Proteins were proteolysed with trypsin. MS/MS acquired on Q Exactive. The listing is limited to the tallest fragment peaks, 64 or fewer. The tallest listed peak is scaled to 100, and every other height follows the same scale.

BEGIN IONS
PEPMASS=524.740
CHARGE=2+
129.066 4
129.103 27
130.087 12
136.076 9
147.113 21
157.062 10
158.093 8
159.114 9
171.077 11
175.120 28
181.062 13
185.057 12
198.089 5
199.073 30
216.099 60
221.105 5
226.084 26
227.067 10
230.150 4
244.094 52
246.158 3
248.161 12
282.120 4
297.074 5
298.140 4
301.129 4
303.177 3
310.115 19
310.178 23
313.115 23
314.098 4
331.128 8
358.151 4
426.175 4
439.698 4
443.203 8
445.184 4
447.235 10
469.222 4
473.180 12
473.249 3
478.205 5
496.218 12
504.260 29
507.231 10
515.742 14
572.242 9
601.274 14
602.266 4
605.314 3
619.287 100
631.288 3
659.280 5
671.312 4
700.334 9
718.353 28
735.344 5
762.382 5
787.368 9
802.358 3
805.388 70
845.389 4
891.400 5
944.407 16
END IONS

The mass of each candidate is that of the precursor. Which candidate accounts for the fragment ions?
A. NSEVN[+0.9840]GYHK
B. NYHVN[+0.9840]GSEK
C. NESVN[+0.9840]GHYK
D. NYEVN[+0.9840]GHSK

Answer: C
How many b and y ions does each candidate match? 6 for A, 1 for B, 9 for C and 1 for D.

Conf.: confident, 99%
Marked peaks:
129.103 y1-H2O
130.087 y1-NH3
136.076 imm. Y
147.113 y1
216.099 a2
226.084 b2-H2O
227.067 b2-NH3
244.094 b2
301.129 HY internal
310.115 N[+0.9840]GH internal
310.178 y2
313.115 b3-H2O
314.098 b3-NH3
331.128 b3
358.151 GHY internal
447.235 y3
473.180 N[+0.9840]GHY internal
504.260 y4
515.742 prec-H2O++
602.266 y5-NH3
619.287 y5
718.353 y6
787.368 y7-H2O
805.388 y7